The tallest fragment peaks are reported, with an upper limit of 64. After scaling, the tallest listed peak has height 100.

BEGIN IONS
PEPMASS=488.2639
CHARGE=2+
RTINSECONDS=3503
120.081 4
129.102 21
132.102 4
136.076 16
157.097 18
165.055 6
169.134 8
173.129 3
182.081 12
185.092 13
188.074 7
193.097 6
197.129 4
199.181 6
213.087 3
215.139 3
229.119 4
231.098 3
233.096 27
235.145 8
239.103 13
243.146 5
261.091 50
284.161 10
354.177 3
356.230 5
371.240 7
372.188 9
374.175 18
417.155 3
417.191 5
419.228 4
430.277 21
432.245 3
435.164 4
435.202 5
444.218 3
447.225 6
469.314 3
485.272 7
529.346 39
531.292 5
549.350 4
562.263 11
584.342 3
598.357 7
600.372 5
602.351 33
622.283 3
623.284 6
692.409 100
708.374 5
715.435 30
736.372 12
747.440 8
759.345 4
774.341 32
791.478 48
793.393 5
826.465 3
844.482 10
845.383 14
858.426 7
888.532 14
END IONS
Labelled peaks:
261.091 b2
602.351 y5
715.435 y6
233.096 a2
374.175 b3
844.482 y7
356.230 int QVK
132.102 y1
229.119 y2-H2O
584.342 y5-H2O
826.465 y7-H2O
469.314 int IQVK
Hits:
* MEIQVKDL (prob. 60%)
* MEIIGGKEV (prob. 25%)
Apparently also in the isolation window: SPVYVGRVV [z=2] - b2 185.092, b3 284.161, y4 430.277, b4 447.225, y5 529.346, y6 692.409, y7 791.478, y8 888.532

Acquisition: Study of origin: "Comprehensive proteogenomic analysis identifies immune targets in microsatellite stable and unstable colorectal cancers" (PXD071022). This sample is of Homo sapiens origin. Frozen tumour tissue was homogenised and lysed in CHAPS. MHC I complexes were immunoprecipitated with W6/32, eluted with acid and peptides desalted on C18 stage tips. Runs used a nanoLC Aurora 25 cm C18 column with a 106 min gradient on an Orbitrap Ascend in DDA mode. Sample details: material: primary tumor tissue (large intestine); clinical group: mucinous adenocarcinoma; extract: HLA class I peptides (W6/32 immunoprecipitation). Measurement was carried out with no protease digestion. Instrument of acquisition: Orbitrap Ascend.